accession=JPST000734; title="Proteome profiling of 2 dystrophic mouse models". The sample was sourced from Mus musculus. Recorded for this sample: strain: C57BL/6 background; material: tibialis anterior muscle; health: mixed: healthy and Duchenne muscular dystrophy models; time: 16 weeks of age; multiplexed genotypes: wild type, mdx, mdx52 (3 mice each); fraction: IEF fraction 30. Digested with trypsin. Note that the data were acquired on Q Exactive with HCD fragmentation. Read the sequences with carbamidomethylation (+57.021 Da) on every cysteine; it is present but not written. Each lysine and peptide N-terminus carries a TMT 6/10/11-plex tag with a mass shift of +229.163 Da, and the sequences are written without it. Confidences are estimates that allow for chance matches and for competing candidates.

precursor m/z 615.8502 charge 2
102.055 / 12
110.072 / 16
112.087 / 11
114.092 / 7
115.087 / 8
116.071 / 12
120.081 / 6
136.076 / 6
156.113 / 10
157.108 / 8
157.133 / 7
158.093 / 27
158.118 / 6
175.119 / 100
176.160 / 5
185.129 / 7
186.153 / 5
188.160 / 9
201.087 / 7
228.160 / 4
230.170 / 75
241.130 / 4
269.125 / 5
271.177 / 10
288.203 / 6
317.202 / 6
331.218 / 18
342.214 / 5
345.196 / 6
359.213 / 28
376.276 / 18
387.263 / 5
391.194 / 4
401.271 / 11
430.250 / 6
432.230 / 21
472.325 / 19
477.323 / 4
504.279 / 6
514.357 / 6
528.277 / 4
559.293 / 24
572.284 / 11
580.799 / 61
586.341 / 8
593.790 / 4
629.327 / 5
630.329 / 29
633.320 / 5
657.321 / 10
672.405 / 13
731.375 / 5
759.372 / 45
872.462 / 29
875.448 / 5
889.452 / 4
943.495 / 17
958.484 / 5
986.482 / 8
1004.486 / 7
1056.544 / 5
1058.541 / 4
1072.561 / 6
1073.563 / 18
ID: Q[Deamidated]AEAELALR
Reliability: 0.99
Mods: deamidation on Q1
Elemental formula: C50[13C]4H92N13[15N]O18
Monoisotopic mass: 1229.6819 Da
Intensity explained: 58%
Bond coverage: 8 of 8
Protein match: Plectin (Plec, Q9QXS1)
Residues: 1657-1665
Order taken from the database: none
Identified fragments:
175.119 → y1
288.203 → y2
472.325 → y4
672.405 → y6
359.213 → b1
430.250 → b2
559.293 → b3
630.329 → b4
759.372 → b5
872.462 → b6
943.495 → b7
157.108 → y1-H2O
158.093 → y1-NH3
271.177 → y2-NH3
342.214 → y3-NH3
331.218 → a1
731.375 → a5
157.133 → internal LA-CO
185.129 → internal LA
201.087 → internal AE
102.055 → imm. E
112.087 → imm. R-NH3
230.170 → intact tag